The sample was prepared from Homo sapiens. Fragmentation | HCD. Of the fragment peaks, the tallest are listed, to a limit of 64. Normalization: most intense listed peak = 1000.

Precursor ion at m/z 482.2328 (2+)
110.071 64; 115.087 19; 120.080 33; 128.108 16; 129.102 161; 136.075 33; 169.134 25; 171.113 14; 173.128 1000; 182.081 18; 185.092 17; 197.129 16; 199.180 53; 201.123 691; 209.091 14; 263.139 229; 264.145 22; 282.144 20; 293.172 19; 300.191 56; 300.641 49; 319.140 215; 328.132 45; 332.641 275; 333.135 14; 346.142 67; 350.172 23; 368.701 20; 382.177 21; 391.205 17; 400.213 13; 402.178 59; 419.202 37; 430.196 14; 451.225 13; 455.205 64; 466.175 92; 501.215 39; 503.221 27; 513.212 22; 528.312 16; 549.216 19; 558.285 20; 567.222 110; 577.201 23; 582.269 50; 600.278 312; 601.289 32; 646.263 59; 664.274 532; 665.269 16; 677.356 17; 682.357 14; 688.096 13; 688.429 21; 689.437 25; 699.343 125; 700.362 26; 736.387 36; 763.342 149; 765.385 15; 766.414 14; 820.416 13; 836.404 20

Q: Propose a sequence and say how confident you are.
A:
- SIVPTM[Oxidation]HY (confidence 99%)

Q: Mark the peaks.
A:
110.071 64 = immonium H; 115.087 19 = ?; 120.080 33 = ?; 128.108 16 = ?; 129.102 161 = ?; 136.075 33 = immonium Y; 169.134 25 = int VP-CO; 171.113 14 = ?; 173.128 1000 = a2; 182.081 18 = y1; 185.092 17 = ?; 197.129 16 = int VP; 199.180 53 = ?; 201.123 691 = b2; 209.091 14 = ?; 263.139 229 = ?; 264.145 22 = ?; 282.144 20 = ?; 293.172 19 = ?; 300.191 56 = b3; 300.641 49 = y5-CH4SO++; 319.140 215 = y2; 328.132 45 = int PTM[Oxidation]-H2O; 332.641 275 = y5++; 333.135 14 = ?; 346.142 67 = int PTM[Oxidation]; 350.172 23 = ?; 368.701 20 = ?; 382.177 21 = y6++; 391.205 17 = ?; 400.213 13 = ?; 402.178 59 = y3-CH4SO; 419.202 37 = ?; 430.196 14 = ?; 451.225 13 = ?; 455.205 64 = ?; 466.175 92 = y3; 501.215 39 = ?; 503.221 27 = y4-CH4SO; 513.212 22 = ?; 528.312 16 = ?; 549.216 19 = y4-H2O; 558.285 20 = ?; 567.222 110 = y4; 577.201 23 = ?; 582.269 50 = ?; 600.278 312 = y5-CH4SO; 601.289 32 = ?; 646.263 59 = y5-H2O; 664.274 532 = y5; 665.269 16 = ?; 677.356 17 = ?; 682.357 14 = ?; 688.096 13 = ?; 688.429 21 = ?; 689.437 25 = ?; 699.343 125 = y6-CH4SO; 700.362 26 = ?; 736.387 36 = ?; 763.342 149 = y6; 765.385 15 = ?; 766.414 14 = ?; 820.416 13 = ?; 836.404 20 = ?

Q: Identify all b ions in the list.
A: b2 and b3.